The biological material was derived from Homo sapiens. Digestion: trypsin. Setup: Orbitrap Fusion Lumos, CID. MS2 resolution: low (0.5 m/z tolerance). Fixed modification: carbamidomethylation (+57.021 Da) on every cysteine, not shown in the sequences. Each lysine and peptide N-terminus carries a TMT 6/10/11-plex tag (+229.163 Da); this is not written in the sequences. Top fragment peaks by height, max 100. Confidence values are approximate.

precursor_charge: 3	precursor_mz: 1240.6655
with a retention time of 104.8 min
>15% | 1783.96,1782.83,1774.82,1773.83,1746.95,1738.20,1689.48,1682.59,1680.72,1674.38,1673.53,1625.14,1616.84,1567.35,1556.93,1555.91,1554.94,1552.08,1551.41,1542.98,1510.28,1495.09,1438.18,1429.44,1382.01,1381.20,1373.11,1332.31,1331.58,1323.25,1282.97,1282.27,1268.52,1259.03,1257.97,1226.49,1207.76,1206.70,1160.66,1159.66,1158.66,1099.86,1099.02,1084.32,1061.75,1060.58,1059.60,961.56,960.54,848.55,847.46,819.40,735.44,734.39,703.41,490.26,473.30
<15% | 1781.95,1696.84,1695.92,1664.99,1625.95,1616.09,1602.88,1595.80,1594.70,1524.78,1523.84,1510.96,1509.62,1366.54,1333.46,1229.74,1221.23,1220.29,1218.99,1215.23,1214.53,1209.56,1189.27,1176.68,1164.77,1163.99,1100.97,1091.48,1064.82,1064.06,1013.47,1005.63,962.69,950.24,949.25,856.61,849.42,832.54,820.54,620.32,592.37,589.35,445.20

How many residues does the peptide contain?
29 residues.

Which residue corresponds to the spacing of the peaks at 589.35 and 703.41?
The observed gap, 114.06, agrees with the residue mass of asparagine (N), 114.04.

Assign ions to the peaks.
* 445.20 = a2
* 473.30 = b2
* 490.26 = y2
* 589.35 = y3
* 592.37 = a3
* 620.32 = b3
* 703.41 = y4
* 734.39 = b4
* 832.54 = y5
* 847.46 = b5
* 848.55 = b5 iso1
* 949.25 = y15++
* 960.54 = b6
* 961.56 = b6 iso1
* 1005.63 = b15++
* 1059.60 = b7
* 1064.06 = y17++
* 1099.02 = y18++
* 1158.66 = y9
* 1159.66 = y9 iso1
* 1206.70 = b8
* 1207.76 = b8 iso1
* 1257.97 = y21++
* 1331.58 = y22++
* 1381.20 = y23++
* 1509.62 = b25++
* 1523.84 = b11
* 1554.94 = y13
* 1594.70 = b12
* 1595.80 = b12 iso1
* 1616.09 = b27++
* 1695.92 = b13
* 1696.84 = b13 iso1

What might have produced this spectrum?
DQFNLIVFSTEATQWRPSLVPASAENVNK
Match confidence: near certain
Runners-up: none in contention

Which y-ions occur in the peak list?
y2, y3, y4, y5, y9, y13, y15, y17, y18, y21, y22 and y23.

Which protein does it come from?
Inter-alpha-trypsin inhibitor heavy chain H4 (ITIH4, Q14624), residues 308 to 336.